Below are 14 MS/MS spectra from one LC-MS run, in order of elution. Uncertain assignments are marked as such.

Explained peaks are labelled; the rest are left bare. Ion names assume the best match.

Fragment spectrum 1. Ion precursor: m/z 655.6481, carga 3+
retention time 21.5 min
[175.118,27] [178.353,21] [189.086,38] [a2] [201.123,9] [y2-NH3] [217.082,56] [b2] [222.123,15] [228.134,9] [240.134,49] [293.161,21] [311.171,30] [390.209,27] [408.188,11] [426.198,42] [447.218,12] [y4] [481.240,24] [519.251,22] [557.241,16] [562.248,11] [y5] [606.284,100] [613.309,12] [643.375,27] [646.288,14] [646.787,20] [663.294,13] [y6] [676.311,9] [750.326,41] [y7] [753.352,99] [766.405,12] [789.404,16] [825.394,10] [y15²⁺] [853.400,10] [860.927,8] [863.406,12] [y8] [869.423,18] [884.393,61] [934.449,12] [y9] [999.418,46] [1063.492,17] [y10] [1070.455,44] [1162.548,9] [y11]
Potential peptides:
  SEVTEEKVEALSTDDNAK 99%
Cleavages seen: 10 of 17

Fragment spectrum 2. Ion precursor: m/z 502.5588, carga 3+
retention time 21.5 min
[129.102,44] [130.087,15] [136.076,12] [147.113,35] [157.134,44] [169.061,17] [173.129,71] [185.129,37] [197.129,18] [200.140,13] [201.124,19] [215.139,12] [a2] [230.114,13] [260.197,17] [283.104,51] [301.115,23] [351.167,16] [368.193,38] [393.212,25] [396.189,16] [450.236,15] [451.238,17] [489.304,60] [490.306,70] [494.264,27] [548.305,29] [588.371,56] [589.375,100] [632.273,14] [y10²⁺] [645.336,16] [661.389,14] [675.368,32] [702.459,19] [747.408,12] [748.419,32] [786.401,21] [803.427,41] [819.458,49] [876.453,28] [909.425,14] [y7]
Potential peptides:
  EIC[Carbamidomethyl]GHFANC[Carbamidomethyl]ELR 60%
  anything else 40%

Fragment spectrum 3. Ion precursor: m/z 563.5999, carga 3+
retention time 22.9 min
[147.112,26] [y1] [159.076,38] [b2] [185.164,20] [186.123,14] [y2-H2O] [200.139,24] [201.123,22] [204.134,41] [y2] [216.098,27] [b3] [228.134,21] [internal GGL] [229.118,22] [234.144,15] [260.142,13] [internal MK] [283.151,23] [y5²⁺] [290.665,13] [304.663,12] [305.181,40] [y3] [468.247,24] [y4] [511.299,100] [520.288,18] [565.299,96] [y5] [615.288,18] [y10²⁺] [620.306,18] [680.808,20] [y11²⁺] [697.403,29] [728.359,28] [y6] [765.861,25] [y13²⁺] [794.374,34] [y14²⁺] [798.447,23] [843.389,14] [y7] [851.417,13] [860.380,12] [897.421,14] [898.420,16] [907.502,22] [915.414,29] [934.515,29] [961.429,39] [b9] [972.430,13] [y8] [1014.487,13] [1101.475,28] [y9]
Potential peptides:
  TGGLMKEEDYPYTGK 99%
Cleavages seen: 14 of 14

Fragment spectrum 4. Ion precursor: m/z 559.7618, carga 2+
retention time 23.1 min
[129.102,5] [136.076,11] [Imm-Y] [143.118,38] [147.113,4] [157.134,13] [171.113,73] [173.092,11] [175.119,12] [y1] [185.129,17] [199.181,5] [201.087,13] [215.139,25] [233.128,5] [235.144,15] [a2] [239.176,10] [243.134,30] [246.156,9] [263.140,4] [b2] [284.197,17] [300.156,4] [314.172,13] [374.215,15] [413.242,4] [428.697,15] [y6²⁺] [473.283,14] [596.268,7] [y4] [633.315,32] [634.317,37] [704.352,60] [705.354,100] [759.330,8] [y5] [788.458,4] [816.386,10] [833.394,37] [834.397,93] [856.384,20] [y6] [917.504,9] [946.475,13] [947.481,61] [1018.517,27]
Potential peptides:
  YVPYEEYR 90%
Cleavages seen: 4 of 7
Probable second peptide in the scan: VALEAC[Carbamidomethyl]VQAR (2+), giving 171.113 -> b2, 246.156 -> y2, 284.197 -> b3, 374.215 -> y3, 413.242 -> b4, 473.283 -> y4, 633.315 -> y5, 704.352 -> y6, 833.394 -> y7, 946.475 -> y8

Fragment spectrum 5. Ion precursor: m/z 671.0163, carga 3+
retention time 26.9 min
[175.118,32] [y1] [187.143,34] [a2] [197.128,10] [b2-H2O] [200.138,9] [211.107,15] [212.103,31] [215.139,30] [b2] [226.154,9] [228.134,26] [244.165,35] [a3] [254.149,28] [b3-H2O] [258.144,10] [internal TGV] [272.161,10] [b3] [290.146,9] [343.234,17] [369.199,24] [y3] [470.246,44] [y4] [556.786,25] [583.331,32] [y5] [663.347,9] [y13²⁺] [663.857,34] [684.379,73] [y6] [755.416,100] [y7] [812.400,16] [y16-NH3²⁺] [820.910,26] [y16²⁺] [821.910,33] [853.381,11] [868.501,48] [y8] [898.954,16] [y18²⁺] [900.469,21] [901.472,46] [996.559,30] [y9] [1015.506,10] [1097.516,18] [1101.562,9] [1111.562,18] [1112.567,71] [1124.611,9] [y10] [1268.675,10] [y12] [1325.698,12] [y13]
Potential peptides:
  ITGVSNNGGSQQLATLTGHR 99%
Cleavages seen: 14 of 19
From protein: Protein transport protein SEC13 homolog B (SEC13B, O64740)

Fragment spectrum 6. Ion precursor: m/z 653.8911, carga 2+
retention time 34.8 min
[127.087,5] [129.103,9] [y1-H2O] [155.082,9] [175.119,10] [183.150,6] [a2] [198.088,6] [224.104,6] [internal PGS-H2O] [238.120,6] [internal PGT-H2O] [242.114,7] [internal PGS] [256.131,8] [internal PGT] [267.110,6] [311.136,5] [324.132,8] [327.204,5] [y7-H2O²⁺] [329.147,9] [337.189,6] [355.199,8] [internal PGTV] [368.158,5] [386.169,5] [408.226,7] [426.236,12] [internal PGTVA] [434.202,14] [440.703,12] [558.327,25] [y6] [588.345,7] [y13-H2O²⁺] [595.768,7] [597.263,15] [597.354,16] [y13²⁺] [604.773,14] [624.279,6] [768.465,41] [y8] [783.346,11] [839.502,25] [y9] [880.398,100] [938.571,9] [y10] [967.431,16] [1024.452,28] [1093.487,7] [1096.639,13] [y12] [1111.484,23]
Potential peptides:
  IPGTVAPLPGSVAK 90%
Cleavages seen: 6 of 13

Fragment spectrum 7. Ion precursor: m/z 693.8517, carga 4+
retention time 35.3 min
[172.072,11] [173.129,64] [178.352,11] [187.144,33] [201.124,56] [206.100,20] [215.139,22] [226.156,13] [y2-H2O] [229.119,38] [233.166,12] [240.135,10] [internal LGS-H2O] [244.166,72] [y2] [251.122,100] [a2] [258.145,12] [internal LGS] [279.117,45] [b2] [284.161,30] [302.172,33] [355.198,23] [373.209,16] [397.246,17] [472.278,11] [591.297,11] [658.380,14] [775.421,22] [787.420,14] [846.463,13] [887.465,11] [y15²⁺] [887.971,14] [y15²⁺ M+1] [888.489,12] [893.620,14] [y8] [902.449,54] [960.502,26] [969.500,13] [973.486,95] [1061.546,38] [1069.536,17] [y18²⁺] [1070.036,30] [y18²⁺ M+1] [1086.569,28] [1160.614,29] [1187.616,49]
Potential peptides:
  MFLGSVSNYC[Carbamidomethyl]TNHAHC[Carbamidomethyl]PVVIIKPK 60%
  anything else 40%

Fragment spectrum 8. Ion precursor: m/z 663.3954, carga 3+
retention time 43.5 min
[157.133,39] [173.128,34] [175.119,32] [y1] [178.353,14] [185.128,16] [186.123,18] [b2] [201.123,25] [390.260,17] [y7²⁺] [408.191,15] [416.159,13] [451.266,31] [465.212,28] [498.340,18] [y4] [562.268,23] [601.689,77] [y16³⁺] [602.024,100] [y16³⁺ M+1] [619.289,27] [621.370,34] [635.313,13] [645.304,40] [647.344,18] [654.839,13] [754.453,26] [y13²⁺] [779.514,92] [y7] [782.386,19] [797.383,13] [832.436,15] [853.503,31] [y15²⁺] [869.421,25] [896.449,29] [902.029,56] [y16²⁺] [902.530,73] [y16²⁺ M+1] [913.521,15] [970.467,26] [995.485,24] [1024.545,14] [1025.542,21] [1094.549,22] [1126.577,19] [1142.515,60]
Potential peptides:
  GKPPTPFEQVKPALPILR 90%
Cleavages seen: 6 of 17

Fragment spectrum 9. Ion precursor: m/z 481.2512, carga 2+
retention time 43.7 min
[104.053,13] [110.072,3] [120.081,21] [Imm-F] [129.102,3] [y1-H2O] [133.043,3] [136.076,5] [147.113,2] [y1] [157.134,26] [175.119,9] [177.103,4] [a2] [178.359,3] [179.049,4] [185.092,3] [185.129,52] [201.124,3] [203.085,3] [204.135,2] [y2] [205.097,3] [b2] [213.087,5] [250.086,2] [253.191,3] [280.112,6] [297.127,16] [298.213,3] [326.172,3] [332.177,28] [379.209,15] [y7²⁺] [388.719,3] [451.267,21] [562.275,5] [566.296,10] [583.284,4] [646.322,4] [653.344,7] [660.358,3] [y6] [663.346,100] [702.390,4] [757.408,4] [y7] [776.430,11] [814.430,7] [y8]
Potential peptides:
  FGPDDLLGK 90%
Cleavages seen: 5 of 8

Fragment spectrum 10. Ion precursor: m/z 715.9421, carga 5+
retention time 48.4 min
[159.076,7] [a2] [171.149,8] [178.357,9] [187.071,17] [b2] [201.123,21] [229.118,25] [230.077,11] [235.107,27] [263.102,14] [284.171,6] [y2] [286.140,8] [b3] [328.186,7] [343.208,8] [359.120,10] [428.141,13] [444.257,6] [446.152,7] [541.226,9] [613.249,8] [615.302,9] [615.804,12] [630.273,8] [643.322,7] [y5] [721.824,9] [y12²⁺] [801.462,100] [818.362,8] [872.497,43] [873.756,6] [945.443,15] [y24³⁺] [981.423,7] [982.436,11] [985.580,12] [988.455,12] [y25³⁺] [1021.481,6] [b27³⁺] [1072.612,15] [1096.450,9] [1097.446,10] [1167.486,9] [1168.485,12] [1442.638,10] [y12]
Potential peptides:
  GEVEVVESEGEDHVFHLLKPEC[Carbamidomethyl]DNAIEVMHK 90%
Cleavages seen: 8 of 30
Probable second peptide in the scan: DNESLAPIFTPAR (2+), giving 230.077 -> b2, 343.208 -> y3, 359.120 -> b3, 444.257 -> y4, 446.152 -> b4, 630.273 -> b6, 801.462 -> y7, 872.497 -> y8, 985.580 -> y9, 1072.612 -> y10

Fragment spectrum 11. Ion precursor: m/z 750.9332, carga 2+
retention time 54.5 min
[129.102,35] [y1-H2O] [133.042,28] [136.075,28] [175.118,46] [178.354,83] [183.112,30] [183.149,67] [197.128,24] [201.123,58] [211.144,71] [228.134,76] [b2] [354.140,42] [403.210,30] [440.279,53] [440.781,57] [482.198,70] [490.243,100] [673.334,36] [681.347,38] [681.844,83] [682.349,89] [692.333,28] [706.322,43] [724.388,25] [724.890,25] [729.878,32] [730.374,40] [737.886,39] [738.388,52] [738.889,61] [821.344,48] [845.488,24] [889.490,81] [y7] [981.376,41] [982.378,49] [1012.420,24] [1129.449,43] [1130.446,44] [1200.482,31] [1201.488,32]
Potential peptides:
  LNITAVPTLHFFK 60%
  anything else 40%
Probable second peptide in the scan: TDHQPIKEGALGNIPIIAFC[Carbamidomethyl]DTDSPMR (4+), giving 175.118 -> y1, 354.140 -> b3, 403.210 -> y3, 482.198 -> b4, 490.243 -> y4, 692.333 -> b6, 706.322 -> y6, 821.344 -> y7, 981.376 -> y8

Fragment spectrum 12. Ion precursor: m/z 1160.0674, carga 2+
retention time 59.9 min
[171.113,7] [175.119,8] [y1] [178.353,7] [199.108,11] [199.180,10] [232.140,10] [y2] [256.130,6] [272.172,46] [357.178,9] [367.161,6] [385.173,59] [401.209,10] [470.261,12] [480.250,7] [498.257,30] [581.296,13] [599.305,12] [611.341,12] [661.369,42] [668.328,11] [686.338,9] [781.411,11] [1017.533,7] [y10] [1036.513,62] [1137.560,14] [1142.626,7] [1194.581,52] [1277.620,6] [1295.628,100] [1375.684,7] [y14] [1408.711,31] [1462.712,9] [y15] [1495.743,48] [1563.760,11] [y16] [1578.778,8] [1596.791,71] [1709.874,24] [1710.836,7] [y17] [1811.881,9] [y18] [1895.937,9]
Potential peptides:
  GFGFVTFTSSEAASSAIQALDGR 90%
Cleavages seen: 8 of 22
Probable second peptide in the scan: LIPTGEITSITGTPYDFLEPR (2+), giving 272.172 -> y2, 611.341 -> b6, 661.369 -> y5, 1036.513 -> y8, 1137.560 -> y9, 1194.581 -> y10, 1295.628 -> y11, 1408.711 -> y12, 1495.743 -> y13, 1596.791 -> y14, 1709.874 -> y15, 1895.937 -> y17

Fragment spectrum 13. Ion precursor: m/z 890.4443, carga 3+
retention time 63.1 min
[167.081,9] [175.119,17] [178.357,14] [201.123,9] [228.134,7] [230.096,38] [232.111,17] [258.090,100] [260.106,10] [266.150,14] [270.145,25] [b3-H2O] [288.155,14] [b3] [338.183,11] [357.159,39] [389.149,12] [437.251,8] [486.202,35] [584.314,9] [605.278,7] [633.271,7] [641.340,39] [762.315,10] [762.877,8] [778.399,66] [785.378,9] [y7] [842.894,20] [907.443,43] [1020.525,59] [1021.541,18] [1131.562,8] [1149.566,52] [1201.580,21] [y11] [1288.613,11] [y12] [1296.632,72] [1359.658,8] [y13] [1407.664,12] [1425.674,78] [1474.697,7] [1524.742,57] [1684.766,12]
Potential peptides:
  SSLVSDFLSFLNASPTAFHAVDESK 60%
  anything else 40%

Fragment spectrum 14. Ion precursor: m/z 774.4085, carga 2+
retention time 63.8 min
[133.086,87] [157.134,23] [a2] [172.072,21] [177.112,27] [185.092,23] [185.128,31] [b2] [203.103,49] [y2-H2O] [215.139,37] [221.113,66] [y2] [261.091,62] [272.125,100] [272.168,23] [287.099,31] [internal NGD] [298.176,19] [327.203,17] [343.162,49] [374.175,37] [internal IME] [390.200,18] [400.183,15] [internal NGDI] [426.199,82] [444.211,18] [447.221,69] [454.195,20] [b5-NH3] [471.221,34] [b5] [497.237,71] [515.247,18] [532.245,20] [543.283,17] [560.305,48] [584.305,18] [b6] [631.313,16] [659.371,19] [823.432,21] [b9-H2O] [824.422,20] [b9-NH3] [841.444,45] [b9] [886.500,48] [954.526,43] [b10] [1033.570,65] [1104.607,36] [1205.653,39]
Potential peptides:
  LANGDIVSAIMELTT 90%
Cleavages seen: 6 of 14

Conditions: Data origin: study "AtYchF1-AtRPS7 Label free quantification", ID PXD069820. The sample was obtained from Arabidopsis thaliana. Conditions of this sample: material: whole seedlings; time: 11 days old. Proteolytic enzyme: trypsin. Spectra were recorded on Orbitrap Fusion Lumos using HCD fragmentation.